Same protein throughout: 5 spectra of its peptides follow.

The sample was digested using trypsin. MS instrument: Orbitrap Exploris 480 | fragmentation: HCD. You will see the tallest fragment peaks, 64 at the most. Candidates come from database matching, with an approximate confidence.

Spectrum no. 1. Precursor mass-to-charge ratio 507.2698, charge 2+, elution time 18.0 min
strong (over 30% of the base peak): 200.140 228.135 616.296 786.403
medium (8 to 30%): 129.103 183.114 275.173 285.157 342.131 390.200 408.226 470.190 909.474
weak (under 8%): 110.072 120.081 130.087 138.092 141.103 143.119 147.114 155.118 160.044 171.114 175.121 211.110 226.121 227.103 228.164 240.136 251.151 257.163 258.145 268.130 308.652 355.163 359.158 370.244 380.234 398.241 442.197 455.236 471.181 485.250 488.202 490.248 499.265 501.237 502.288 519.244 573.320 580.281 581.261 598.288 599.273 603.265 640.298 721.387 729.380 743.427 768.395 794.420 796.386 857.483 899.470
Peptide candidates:
- NLGLPEDQK: 99%
Identified fragments: 147.114 -> y_1, 275.173 -> y_2, 390.200 -> y_3, 519.244 -> y_4, 616.296 -> y_5, 308.652 -> y_5^2, 729.380 -> y_6, 786.403 -> y_7, 228.135 -> b_2, 285.157 -> b_3, 398.241 -> b_4, 129.103 -> y_1-H2O, 130.087 -> y_1-NH3, 258.145 -> y_2-NH3, 501.237 -> y_4-H2O, 598.288 -> y_5-H2O, 599.273 -> y_5-NH3, 768.395 -> y_7-H2O, 211.110 -> b_2-NH3, 268.130 -> b_3-NH3, 380.234 -> b_4-H2O, 200.140 -> a_2, 257.163 -> a_3, 370.244 -> a_4, 143.119 -> internal LG-CO, 171.114 -> internal LG, 227.103 -> internal PE, 342.131 -> internal PED, 470.190 -> internal PEDQ

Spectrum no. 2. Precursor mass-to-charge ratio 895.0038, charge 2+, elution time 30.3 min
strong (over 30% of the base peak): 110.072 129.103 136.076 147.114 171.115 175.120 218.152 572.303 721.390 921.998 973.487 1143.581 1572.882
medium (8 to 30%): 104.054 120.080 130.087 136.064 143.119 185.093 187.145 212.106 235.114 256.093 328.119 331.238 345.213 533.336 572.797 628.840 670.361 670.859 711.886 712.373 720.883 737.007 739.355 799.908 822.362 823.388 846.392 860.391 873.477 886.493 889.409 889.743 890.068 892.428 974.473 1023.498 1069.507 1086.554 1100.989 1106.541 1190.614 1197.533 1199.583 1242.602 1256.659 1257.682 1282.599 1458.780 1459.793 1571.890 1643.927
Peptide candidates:
- AETSRPSMIIGLTTIAK: 99%
Identified fragments: 147.114 -> y_1, 218.152 -> y_2, 331.238 -> y_3, 533.336 -> y_5, 860.391 -> b_8, 973.487 -> b_9, 1086.554 -> b_10, 1143.581 -> b_11, 572.303 -> b_11^2, 1256.659 -> b_12, 628.840 -> b_12^2, 1458.780 -> b_14, 129.103 -> y_1-H2O, 130.087 -> y_1-NH3, 1571.890 -> y_15-NH3, 670.361 -> b_13-H2O^2, 670.859 -> b_13-NH3^2, 720.883 -> b_14-H2O^2, 721.390 -> b_14-NH3^2, 886.493 -> precursor-NH3^2, 104.054 -> M immonium, 1459.793 -> b_14 isotope

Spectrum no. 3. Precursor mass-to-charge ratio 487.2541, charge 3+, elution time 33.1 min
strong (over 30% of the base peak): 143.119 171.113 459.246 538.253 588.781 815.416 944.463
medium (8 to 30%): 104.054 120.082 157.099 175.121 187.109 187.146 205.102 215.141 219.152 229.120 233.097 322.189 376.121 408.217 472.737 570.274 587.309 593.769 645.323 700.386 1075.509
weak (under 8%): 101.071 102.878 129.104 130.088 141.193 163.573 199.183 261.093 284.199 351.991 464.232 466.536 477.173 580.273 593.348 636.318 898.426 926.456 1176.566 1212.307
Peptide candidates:
- GLLTMEDLQHFR: 99%
Identified fragments: 175.121 -> y_1, 322.189 -> y_2, 459.246 -> y_3, 587.309 -> y_4, 700.386 -> y_5, 815.416 -> y_6, 408.217 -> y_6^2, 944.463 -> y_7, 472.737 -> y_7^2, 1075.509 -> y_8, 538.253 -> y_8^2, 1176.566 -> y_9, 588.781 -> y_9^2, 171.113 -> b_2, 284.199 -> b_3, 645.323 -> b_6, 570.274 -> y_4-NH3, 926.456 -> y_7-H2O, 580.273 -> y_9-NH3^2, 636.318 -> y_10-H2O^2, 143.119 -> a_2, 187.146 -> internal LT-CO, 205.102 -> internal TM-CO, 215.141 -> internal LT, 229.120 -> internal DL, 233.097 -> internal TM, 261.093 -> internal ME, 376.121 -> internal MED, 101.071 -> Q immonium, 104.054 -> M immonium, 120.082 -> F immonium

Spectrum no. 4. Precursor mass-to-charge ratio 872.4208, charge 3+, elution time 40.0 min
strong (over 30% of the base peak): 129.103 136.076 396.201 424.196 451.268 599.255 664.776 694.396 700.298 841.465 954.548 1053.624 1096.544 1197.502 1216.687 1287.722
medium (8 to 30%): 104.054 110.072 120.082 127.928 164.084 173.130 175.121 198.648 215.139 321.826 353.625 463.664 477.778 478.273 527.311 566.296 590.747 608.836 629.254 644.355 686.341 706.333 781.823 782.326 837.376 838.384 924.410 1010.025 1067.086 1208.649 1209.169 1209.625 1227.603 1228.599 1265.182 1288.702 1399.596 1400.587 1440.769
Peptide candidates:
- AASGHPGGAMSSADMAYVLFKDYLR: 99%
Identified fragments: 175.121 -> y_1, 451.268 -> y_3, 566.296 -> y_4, 694.396 -> y_5, 841.465 -> y_6, 954.548 -> y_7, 477.778 -> y_7^2, 1053.624 -> y_8, 527.311 -> y_8^2, 1216.687 -> y_9, 608.836 -> y_9^2, 1287.722 -> y_10, 644.355 -> y_10^2, 1096.544 -> y_20^2, 424.196 -> b_5, 706.333 -> b_9, 837.376 -> b_10, 924.410 -> b_11, 1197.502 -> b_14, 599.255 -> b_14^2, 664.776 -> b_15^2, 1399.596 -> b_16, 700.298 -> b_16^2, 781.823 -> b_17^2, 1228.599 -> y_23-NH3^2, 396.201 -> a_5, 104.054 -> M immonium, 110.072 -> H immonium, 120.082 -> F immonium, 136.076 -> Y immonium, 782.326 -> b_17^2 isotope, 1400.587 -> b_16 isotope

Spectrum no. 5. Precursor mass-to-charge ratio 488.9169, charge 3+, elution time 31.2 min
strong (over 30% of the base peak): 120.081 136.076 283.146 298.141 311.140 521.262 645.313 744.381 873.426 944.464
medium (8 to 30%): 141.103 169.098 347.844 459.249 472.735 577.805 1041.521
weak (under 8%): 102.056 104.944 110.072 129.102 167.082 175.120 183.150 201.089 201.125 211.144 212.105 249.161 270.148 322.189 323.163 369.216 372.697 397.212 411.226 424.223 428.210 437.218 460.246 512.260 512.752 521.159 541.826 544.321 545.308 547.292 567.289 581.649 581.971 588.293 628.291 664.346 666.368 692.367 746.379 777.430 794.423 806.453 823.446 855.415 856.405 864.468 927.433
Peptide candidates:
- FYLPAEVGEHFR: 99%
Identified fragments: 175.120 -> y_1, 322.189 -> y_2, 459.249 -> y_3, 588.293 -> y_4, 645.313 -> y_5, 323.163 -> y_5^2, 744.381 -> y_6, 372.697 -> y_6^2, 873.426 -> y_7, 437.218 -> y_7^2, 944.464 -> y_8, 472.735 -> y_8^2, 1041.521 -> y_9, 521.262 -> y_9^2, 347.844 -> y_9^3, 577.805 -> y_10^2, 311.140 -> b_2, 424.223 -> b_3, 628.291 -> y_5-NH3, 855.415 -> y_7-H2O, 856.405 -> y_7-NH3, 428.210 -> y_7-H2O^2, 927.433 -> y_8-NH3, 512.260 -> y_9-H2O^2, 512.752 -> y_9-NH3^2, 283.146 -> a_2, 141.103 -> internal PA-CO, 169.098 -> internal PA, 183.150 -> internal LP-CO, 201.089 -> internal AE, 211.144 -> internal LP, 298.141 -> internal PAE, 397.212 -> internal PAEV, 411.226 -> internal LPAE, 102.056 -> E immonium, 110.072 -> H immonium, 120.081 -> F immonium, 136.076 -> Y immonium

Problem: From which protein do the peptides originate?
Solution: Transketolase (tkt, A0A4P6HQN8, Solidesulfovibrio carbinolicus).

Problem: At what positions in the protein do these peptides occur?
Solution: AASGHPGGAMSSADMAYVLFKDYLR (26-50), GLLTMEDLQHFR (83-94), AETSRPSMIIGLTTIAK (232-248), NLGLPEDQK (275-283), FYLPAEVGEHFR (284-295).

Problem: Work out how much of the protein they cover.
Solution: 75 of 664 residues (11%).